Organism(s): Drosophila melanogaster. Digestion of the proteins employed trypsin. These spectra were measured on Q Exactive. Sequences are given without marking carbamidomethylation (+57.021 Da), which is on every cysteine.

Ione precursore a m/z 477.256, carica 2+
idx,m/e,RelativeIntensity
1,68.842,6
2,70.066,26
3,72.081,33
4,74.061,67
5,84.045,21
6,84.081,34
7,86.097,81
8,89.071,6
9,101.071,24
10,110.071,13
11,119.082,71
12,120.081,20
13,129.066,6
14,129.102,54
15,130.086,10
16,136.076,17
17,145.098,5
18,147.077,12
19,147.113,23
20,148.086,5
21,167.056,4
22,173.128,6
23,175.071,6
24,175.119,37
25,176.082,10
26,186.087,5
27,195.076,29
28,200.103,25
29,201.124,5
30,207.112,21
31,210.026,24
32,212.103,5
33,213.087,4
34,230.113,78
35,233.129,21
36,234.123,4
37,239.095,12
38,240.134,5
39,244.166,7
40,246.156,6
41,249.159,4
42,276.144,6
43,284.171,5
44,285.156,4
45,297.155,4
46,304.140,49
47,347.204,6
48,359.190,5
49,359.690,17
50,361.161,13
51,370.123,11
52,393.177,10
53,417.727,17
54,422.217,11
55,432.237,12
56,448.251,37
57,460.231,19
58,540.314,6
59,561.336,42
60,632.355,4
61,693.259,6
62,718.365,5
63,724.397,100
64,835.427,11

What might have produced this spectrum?
TQYLTTAR [99%]

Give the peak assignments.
{"a(1)": 74.06, "immonium Q-NH3": 84.05, "immonium L/I": 86.10, "immonium Q": 101.07, "immonium Y": 136.08, "y(1)": 175.12, "b(2)-H2O": 212.10, "b(2)-NH3": 213.09, "b(2)": 230.11, "y(2)": 246.16, "y(3)": 347.20, "b(3)": 393.18, "y(7)-H2O++": 417.73, "y(4)": 448.25, "y(5)": 561.34, "y(6)": 724.40, "y(7)-NH3": 835.43}

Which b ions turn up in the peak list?
b2 and b3.